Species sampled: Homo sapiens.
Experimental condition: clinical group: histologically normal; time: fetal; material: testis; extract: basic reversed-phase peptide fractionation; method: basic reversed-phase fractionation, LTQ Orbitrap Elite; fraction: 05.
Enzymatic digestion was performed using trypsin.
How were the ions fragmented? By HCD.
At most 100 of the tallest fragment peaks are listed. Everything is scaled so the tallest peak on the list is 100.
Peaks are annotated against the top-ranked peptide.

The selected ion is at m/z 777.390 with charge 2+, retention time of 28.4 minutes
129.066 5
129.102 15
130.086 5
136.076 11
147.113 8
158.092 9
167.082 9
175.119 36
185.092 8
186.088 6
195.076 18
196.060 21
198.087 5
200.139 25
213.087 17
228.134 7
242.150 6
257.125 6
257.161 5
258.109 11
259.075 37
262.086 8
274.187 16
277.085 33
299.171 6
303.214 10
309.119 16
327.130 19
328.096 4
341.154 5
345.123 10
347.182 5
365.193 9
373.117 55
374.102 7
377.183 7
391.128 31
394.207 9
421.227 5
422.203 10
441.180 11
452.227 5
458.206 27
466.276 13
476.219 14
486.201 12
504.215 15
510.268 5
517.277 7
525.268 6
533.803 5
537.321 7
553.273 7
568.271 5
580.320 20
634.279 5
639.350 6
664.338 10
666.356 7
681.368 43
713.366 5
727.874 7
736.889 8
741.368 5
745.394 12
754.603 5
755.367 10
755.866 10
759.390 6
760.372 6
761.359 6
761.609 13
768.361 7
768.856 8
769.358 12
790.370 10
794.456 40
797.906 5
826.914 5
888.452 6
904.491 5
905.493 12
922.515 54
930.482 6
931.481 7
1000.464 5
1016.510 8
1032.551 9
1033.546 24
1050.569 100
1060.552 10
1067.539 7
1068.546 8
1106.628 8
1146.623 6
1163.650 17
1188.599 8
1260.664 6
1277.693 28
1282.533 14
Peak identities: 147.113: y(1) +K; 303.214: y(2) +R; 466.276: y(3) +Y; 580.320: y(4) +N; 681.368: y(5) +T; 794.456: y(6) +L; 922.515: y(7) +Q; 1050.569: y(8) +Q; 1163.650: y(9) +I; 1277.693: y(10) +N; 639.350: y(10)++; 277.085: b(2) +EM(ox); 391.128: b(3) +N; 504.215: b(4) +I; 129.102: y(1)-H2O; 130.086: y(1)-NH3; 664.338: y(5)-NH3; 904.491: y(7)-H2O; 905.493: y(7)-NH3; 1032.551: y(8)-H2O; 1033.546: y(8)-NH3; 517.277: y(8)-NH3++; 1146.623: y(9)-NH3; 1260.664: y(10)-NH3; 213.087: b(2)-CH4SO; 259.075: b(2)-H2O; 327.130: b(3)-CH4SO; 373.117: b(3)-H2O; 374.102: b(3)-NH3; 486.201: b(4)-H2O; 568.271: b(5)-CH4SO; 476.219: a(4); 745.394: precursor-CH4SO++; 200.139: internal NI-CO; 228.134: internal NI; 242.150: internal IQ; 257.125: internal QQ; 262.086: internal M(ox)N; 136.076: Imm-Y
Peptide: EM(ox)NIQQLTNYRK (confidence 99%)
Formula: C65H108N20O22S
Calculated mass: 1552.7668 Da
Share of listed intensity explained: 59%
Bond coverage: 10 of 11
Protein match: Calretinin (CALB2, P22676)
Position in protein: 234-245
Species: Homo sapiens
Residues whose order the peaks leave open: E1-M2